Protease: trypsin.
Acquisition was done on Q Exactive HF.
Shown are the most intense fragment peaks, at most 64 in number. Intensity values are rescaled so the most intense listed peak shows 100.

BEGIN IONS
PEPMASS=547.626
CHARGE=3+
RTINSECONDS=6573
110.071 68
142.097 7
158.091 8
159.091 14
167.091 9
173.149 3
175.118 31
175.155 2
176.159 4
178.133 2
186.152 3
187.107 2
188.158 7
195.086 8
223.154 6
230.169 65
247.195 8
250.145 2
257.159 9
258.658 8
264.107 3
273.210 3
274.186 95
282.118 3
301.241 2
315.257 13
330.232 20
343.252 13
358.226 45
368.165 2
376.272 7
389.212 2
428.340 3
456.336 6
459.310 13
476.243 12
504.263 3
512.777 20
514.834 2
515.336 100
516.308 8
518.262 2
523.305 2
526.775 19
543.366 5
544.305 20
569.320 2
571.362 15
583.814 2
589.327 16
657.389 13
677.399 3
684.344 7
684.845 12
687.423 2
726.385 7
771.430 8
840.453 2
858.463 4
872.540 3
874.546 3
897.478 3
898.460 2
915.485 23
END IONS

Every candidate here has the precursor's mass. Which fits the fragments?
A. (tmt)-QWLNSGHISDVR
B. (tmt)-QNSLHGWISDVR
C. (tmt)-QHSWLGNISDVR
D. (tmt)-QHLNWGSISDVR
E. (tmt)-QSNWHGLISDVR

A = (tmt)-QWLNSGHISDVR. Matched b and y ions stand at 14 for A, 8 for B, 8 for C, 8 for D and 8 for E.

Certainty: 0.99
Identified fragments:
274.186,y2
110.071,Imm-H
230.169,tag ion
358.226,b1
175.118,y1
915.485,b6
330.232,a1
544.305,b2
526.775,b7^2
589.327,y5
159.091,Imm-W
657.389,b3
476.243,y4
684.845,b10^2 iso1
257.159,y2-NH3
167.091,internal GH-CO
195.086,internal GH
158.091,y1-NH3
516.308,a2
771.430,b4
684.344,b10^2
726.385,y6
858.463,b5
282.118,internal SGH
264.107,internal SGH-H2O
897.478,b6-H2O
389.212,y3
840.453,b5-H2O
898.460,b6-NH3
518.262,b7-NH3^2